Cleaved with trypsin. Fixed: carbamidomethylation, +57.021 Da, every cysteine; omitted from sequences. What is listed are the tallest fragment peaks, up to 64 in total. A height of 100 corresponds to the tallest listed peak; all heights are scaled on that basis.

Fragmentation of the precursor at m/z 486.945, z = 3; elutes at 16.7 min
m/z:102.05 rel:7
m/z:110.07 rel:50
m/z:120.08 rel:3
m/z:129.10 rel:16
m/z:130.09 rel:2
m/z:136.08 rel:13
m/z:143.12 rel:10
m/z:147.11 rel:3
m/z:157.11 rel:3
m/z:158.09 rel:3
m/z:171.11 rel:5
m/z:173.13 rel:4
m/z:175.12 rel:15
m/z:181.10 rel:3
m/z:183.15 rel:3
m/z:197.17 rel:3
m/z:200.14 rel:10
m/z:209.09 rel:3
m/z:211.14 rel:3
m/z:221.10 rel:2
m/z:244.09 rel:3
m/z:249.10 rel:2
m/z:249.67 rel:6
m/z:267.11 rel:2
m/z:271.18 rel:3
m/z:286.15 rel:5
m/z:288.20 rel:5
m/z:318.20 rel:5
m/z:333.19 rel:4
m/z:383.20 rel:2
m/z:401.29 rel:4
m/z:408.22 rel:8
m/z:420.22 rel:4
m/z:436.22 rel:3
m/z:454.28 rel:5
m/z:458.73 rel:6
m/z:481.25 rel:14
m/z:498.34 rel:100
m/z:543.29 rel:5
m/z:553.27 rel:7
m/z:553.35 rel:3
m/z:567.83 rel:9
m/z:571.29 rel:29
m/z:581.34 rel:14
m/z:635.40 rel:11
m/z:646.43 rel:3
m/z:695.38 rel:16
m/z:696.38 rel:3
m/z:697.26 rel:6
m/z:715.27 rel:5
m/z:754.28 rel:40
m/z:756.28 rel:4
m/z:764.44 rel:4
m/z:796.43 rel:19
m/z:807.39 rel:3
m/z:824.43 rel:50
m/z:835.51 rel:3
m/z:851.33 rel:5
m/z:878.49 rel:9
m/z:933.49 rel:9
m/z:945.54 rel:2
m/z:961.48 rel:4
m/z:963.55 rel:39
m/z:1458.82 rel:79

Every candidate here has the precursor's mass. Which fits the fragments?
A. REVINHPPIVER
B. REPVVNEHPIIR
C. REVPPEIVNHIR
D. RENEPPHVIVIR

B (REPVVNEHPIIR). Count the b and y ions that match: 2 for A, 16 for B, 3 for C and 3 for D.

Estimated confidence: near certain, 99%
Annotation: 175.12 (y1), 288.20 (y2), 401.29 (y3), 498.34 (y4), 249.67 (y4++), 635.40 (y5), 318.20 (y5++), 764.44 (y6), 878.49 (y7), 286.15 (b2), 383.20 (b3), 581.34 (b5), 695.38 (b6), 824.43 (b7), 961.48 (b8), 481.25 (b8++), 157.11 (y1-H2O), 158.09 (y1-NH3), 271.18 (y2-NH3), 796.43 (a7), 933.49 (a8), 1458.82 (precursor), 183.15 (int(PI-CO)), 211.14 (int(PI)), 244.09 (int(NE)), 249.10 (int(EH-H2O)), 267.11 (int(EH)), 102.05 (imm(E)), 110.07 (imm(H))